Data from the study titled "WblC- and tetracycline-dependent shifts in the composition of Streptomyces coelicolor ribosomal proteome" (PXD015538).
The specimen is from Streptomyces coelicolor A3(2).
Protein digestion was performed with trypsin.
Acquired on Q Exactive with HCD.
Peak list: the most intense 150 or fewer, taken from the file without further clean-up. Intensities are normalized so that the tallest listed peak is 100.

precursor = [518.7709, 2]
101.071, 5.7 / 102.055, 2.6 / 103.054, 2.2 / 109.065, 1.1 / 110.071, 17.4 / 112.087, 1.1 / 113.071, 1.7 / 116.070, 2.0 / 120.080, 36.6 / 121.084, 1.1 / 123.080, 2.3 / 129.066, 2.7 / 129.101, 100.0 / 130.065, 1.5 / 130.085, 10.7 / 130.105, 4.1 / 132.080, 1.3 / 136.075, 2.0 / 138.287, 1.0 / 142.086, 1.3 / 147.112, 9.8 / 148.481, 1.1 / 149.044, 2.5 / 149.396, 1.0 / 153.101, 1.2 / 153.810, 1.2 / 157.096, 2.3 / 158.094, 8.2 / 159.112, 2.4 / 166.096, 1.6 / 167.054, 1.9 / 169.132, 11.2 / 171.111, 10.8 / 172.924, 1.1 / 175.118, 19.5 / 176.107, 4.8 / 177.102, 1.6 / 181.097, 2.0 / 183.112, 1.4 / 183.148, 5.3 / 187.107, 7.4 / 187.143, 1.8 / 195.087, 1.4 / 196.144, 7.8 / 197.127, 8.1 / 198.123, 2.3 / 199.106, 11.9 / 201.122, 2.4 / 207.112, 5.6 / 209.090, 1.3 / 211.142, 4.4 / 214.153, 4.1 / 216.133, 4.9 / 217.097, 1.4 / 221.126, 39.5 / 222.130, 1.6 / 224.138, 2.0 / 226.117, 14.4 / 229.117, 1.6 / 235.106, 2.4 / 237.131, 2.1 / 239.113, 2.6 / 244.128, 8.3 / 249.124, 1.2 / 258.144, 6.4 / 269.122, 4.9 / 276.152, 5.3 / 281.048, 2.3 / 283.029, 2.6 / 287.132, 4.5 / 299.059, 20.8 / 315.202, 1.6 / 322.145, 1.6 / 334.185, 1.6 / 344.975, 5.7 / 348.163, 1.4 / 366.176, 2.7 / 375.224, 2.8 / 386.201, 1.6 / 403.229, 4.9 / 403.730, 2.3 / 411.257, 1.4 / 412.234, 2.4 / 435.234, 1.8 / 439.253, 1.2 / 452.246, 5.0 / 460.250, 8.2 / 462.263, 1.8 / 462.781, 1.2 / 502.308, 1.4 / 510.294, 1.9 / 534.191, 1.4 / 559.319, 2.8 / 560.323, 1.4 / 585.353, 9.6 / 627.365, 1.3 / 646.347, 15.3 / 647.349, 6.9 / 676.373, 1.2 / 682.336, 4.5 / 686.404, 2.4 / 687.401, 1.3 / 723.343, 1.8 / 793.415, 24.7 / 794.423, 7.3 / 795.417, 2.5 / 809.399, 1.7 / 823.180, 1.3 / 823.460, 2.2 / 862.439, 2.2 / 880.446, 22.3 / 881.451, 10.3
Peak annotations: 102.055 imm(E), 112.087 imm(R-NH3), 120.080 imm(F), 121.084 imm(F) M+1, 129.101 a1+, 130.105 a1+ M+1, 157.096 b1+, 158.094 y1-NH3+, 159.112 internal SV-CO, 175.118 y1+, 187.107 internal SV, 201.122 internal VE-CO, 207.112 internal SF-CO, 216.133 a2+, 217.097 internal SF-H2O, 226.117 b2-H2O+, 229.117 internal VE, 235.106 internal SF, 244.128 b2+, 287.132 y2-NH3+, 386.201 y3-NH3+, 403.229 y3+, 460.250 y4+, 559.319 y5+, 560.323 y5+ M+1, 646.347 y6+, 647.349 y6+ M+1, 793.415 y7+, 794.423 y7+ M+1, 880.446 y8+, 881.451 y8+ M+1
Candidates:
1. [Carbamidomethyl]-VSFSVGVER 0.90
Mods: carbamidomethylation on the N-terminus
Elemental formula: C45H73N13O15
Theoretical neutral mass: 1035.5349 Da
Error: -7.4 ppm
Intensity explained: 51%
Bonds covered: 7 of 8
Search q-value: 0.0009
Organism: Streptomyces coelicolor
Order not fixed by the main ion series: V7-E8